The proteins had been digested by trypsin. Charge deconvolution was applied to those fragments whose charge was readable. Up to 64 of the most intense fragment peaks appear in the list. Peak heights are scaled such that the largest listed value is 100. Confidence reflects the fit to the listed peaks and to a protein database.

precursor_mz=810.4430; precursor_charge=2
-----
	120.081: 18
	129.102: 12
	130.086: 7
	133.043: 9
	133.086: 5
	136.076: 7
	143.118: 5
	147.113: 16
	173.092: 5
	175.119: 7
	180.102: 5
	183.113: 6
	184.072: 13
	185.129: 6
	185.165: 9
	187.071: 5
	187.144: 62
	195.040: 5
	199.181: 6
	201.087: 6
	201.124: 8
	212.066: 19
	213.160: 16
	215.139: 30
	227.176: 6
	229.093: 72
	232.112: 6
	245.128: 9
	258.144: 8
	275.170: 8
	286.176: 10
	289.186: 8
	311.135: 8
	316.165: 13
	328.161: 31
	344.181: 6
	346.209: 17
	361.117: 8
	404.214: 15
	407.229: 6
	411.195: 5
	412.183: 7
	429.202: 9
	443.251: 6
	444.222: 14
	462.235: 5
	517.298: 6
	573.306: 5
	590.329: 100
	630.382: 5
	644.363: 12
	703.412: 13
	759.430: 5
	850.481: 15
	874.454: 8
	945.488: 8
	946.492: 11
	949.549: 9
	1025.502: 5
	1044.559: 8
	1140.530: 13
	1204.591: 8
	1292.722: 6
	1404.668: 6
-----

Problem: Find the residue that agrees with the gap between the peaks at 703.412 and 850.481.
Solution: Between the peaks lies a gap of 147.069, matching phenylalanine (F), for which the residue mass is 147.068.

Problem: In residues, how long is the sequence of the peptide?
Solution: 14 residues in total.

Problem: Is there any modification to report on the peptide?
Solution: No modification to report.

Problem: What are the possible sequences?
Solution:
- NNVTELVFIPFAQK, confident, 99%

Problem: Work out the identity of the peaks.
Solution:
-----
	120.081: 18 imm. F
	129.102: 12 y1-H2O
	130.086: 7 y1-NH3
	133.043: 9 unassigned
	133.086: 5 unassigned
	136.076: 7 unassigned
	143.118: 5 unassigned
	147.113: 16 y1
	173.092: 5 unassigned
	175.119: 7 unassigned
	180.102: 5 unassigned
	183.113: 6 VT-H2O internal
	184.072: 13 unassigned
	185.129: 6 unassigned
	185.165: 9 LV-CO internal
	187.071: 5 unassigned
	187.144: 62 unassigned
	195.040: 5 unassigned
	199.181: 6 unassigned
	201.087: 6 unassigned
	201.124: 8 VT internal
	212.066: 19 b2-NH3
	213.160: 16 LV internal
	215.139: 30 unassigned
	227.176: 6 unassigned
	229.093: 72 b2
	232.112: 6 unassigned
	245.128: 9 PF internal
	258.144: 8 y2-NH3
	275.170: 8 y2
	286.176: 10 unassigned
	289.186: 8 unassigned
	311.135: 8 b3-NH3
	316.165: 13 PFA internal
	328.161: 31 b3
	344.181: 6 TEL internal
	346.209: 17 y3
	361.117: 8 unassigned
	404.214: 15 unassigned
	407.229: 6 unassigned
	411.195: 5 b4-H2O
	412.183: 7 b4-NH3
	429.202: 9 unassigned
	443.251: 6 VTEL internal
	444.222: 14 PFAQ internal
	462.235: 5 unassigned
	517.298: 6 unassigned
	573.306: 5 y5-NH3
	590.329: 100 y5
	630.382: 5 unassigned
	644.363: 12 unassigned
	703.412: 13 y6
	759.430: 5 unassigned
	850.481: 15 y7
	874.454: 8 unassigned
	945.488: 8 unassigned
	946.492: 11 unassigned
	949.549: 9 y8
	1025.502: 5 unassigned
	1044.559: 8 unassigned
	1140.530: 13 unassigned
	1204.591: 8 unassigned
	1292.722: 6 y11
	1404.668: 6 unassigned
-----

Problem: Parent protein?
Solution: dipeptidase E (LOC118273750, A0A2H1WLQ0, Spodoptera frugiperda), residues 35 to 48.

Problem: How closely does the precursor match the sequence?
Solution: Using the theoretical m/z of 810.4432, one obtains an error of -0.3 ppm.